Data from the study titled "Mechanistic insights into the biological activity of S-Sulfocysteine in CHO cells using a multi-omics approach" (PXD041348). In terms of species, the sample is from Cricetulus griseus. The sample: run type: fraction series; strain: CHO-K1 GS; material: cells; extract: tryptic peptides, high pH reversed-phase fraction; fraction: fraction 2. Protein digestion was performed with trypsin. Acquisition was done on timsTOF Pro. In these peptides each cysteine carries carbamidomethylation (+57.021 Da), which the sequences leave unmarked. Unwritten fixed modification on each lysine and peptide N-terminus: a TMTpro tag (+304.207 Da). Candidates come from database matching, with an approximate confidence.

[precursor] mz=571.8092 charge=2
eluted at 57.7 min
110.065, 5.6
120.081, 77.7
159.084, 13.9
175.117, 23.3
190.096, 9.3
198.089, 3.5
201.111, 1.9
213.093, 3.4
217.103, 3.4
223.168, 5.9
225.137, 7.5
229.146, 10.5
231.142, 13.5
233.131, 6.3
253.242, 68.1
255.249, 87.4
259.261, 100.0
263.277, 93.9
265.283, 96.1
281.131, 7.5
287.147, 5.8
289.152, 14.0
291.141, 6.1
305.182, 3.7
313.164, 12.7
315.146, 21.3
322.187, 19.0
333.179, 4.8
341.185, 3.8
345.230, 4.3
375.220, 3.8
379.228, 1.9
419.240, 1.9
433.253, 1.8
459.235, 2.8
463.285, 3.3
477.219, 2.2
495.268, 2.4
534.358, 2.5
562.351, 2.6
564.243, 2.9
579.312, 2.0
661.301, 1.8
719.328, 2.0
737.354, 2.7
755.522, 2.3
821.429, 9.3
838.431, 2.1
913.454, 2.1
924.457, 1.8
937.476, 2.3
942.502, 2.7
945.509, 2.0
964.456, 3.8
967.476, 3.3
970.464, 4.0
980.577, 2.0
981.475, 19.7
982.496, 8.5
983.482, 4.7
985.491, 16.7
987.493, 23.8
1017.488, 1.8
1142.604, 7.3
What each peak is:
y1 +R	175.117
y2 +F	322.187
y5 2+ +SGD	291.141
y7 +GV	737.354
b2 +TG	463.285
b3 +V	562.351
b6 +SGD	821.429
y5-NH3	564.243
a3	534.358
parent	1142.604
imm(F)	120.081
Possible peptides:
* TGVSGDFR [very high]
Modifications: only the fixed ones
Theoretical neutral mass: 1141.6052 Da
Precursor mass error: -1.2 ppm
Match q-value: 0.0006
Protein's organism: Cricetulus griseus
Precursor neutral mass: 1141.604 Da
Order not shown by the fragments: S4-D6